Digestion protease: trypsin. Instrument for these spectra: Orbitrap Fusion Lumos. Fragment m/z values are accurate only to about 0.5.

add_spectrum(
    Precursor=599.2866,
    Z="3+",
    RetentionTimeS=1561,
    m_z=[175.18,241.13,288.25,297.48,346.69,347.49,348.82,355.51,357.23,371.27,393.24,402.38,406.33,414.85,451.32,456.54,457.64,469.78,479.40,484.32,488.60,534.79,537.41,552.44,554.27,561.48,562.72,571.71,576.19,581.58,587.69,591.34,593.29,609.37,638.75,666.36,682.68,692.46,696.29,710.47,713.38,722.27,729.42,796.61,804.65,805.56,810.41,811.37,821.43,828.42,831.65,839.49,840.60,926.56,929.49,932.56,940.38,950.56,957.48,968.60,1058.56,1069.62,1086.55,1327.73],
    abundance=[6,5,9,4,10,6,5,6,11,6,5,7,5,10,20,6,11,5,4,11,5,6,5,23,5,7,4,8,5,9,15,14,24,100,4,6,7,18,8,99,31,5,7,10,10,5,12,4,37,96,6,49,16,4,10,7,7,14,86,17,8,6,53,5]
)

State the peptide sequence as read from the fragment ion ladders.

The precursor ion at m/z 599.2866 carries charge 3+, so its neutral mass is 1794.838 Da.

y series, C-terminal residue first, counted from water plus a proton (19.018):
y1 175.18: +156.16 = R
y2 288.25: +113.07 = L/I
y3 451.32: +163.07 = Y
y4 552.44: +101.12 = T
y5 609.37: +56.93 = G
y6 710.47: +101.10 = T
y7 839.49: +129.02 = E
y8 968.60: +129.11 = E
How far from the last y ion to MH+? 827.25 = residues not identified by this step

b ladder, read from the N-terminal end, beginning with a proton (1.007):
b 371.27: +370.26 = residues not identified by this step
b 484.32: +113.05 = L/I
b 828.42: +344.10 = residues not identified by this step
b 957.48: +129.06 = E
b 1086.55: +129.07 = E

From these steps alone: [370.26 Da]L[344.10 Da]EETGTYLR. Each L may be isoleucine.

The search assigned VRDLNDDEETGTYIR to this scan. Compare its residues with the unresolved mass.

The gap of 370.26 is VRD, calculated 370.196.
The gap of 344.10 is NDD, calculated 344.097.
The whole peptide comes to 1794.838 Da, against 1794.838 measured.

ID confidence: firm
Fragment assignments:
y1 175.18
y2 288.25
y3 451.32
y4 552.44
y5 609.37
y6 710.47
y7 839.49
y8 968.60
b3 371.27
b4 484.32
b6²⁺ 357.23
b7 828.42
b7²⁺ 414.85
b8 957.48
b8²⁺ 479.40
b9 1086.55
y6-H2O 692.46
b6-NH3 696.29
b7-H2O 810.41
b9-H2O²⁺ 534.79
a8 929.49
b6 or y12²⁺ 713.38
parent-H2O³⁺ 593.29
y7+i 840.60